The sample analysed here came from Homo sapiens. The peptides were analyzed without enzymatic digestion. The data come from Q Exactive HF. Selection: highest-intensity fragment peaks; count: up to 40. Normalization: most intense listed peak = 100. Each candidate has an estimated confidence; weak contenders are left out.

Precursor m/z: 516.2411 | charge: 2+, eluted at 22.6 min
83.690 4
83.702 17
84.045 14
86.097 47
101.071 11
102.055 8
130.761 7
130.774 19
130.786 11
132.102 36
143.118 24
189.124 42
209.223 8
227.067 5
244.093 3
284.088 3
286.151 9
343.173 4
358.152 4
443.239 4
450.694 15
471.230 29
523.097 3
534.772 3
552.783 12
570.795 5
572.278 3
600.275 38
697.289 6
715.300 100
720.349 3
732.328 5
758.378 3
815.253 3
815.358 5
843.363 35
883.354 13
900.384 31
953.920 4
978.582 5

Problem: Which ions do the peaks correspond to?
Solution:
132.102 y1
189.124 y2
286.151 b2
343.173 b3
471.230 b4
600.275 b5
715.300 b6
358.152 b6²⁺
843.363 b7
900.384 b8
450.694 b8²⁺
697.289 b6-H2O
883.354 b8-NH3
443.239 a4
572.278 a5
244.093 DQ internal
84.045 imm. E-H2O
86.097 imm. L/I
101.071 imm. Q
102.055 imm. E

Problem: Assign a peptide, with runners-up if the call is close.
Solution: REGQEDQGL
ID confidence: secure, 99%

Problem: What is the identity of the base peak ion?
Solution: m/z 715.300 is labelled b6, which refers to the first 6 residues (REGQED), charge 1+.

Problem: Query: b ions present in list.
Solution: b2, b3, b4, b5, b6, b7 and b8.